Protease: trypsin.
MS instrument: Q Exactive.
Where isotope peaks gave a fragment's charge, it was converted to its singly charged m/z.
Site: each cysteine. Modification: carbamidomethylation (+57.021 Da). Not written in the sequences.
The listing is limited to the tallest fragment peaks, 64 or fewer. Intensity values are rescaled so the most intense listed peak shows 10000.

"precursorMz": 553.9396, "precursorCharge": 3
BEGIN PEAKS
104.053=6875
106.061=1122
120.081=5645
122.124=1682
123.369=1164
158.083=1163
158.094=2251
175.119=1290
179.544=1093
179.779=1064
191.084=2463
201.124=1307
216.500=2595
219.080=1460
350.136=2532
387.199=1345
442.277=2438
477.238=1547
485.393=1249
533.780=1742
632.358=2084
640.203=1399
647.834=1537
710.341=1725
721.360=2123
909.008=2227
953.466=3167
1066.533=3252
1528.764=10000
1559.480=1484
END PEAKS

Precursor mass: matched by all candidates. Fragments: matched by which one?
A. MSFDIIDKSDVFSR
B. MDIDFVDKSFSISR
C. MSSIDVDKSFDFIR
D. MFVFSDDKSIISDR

A - MSFDIIDKSDVFSR.

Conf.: very high
Fragment assignments:
ion	m/z
immonium M	104.053
immonium F	120.081
y(1)-NH3	158.094
y(1)	175.119
a(2)	191.084
b(2)	219.080
internal SFD	350.136
y(8)^2+	477.238
y(9)^2+	533.780
y(11)^2+	647.834
y(6)	710.341
y(12)^2+	721.360
y(8)	953.466
y(13)	1528.764